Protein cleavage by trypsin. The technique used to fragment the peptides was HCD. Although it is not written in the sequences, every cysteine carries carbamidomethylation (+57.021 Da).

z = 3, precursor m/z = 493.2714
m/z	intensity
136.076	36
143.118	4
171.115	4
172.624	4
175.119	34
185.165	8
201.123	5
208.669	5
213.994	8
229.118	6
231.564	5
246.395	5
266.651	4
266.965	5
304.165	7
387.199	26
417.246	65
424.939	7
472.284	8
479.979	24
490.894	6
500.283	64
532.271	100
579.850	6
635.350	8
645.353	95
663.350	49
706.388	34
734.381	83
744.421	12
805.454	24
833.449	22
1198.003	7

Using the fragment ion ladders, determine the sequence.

The precursor, m/z 493.2714 with charge state 3+, has neutral mass 1476.792 Da.

Series: y; read from: C-terminus; start: water plus a proton (19.018):
y1 175.119: +156.101 = R
y2 304.165: +129.046 = E
y3 417.246: +113.081 = L/I
y4 532.271: +115.025 = D
y5 645.353: +113.082 = L/I
y6 744.421: +99.068 = V
Delta (MH+ - last y): 733.38 = residues not identified by this step

The b ions, taken from the N-terminus, build up from a proton (1.007):
b ion 387.199: +386.192 = residues not identified by this step
b ion 500.283: +113.084 = L/I
b ion 663.350: +163.067 = Y
b ion 734.381: +71.031 = A
b ion 833.449: +99.068 = V

Reading, N- to C-terminus: <386.192>LYAVLDLER (unresolved stretches are given as masses). Leu and Ile weigh the same, so both are written L.

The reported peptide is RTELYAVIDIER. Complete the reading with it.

- RTE: calculated 386.191, observed 386.192
The whole peptide comes to 1476.794 Da, against 1476.792 measured.

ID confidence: very high
Matched peaks: 175.119 -> y1 | 304.165 -> y2 | 417.246 -> y3 | 532.271 -> y4 | 645.353 -> y5 | 744.421 -> y6 | 387.199 -> b3 | 500.283 -> b4 | 663.350 -> b5 | 734.381 -> b6 | 833.449 -> b7 | 635.350 -> a5 | 706.388 -> a6 | 805.454 -> a7 | 201.123 -> int(ID-CO) | 229.118 -> int(ID) | 136.076 -> immonium Y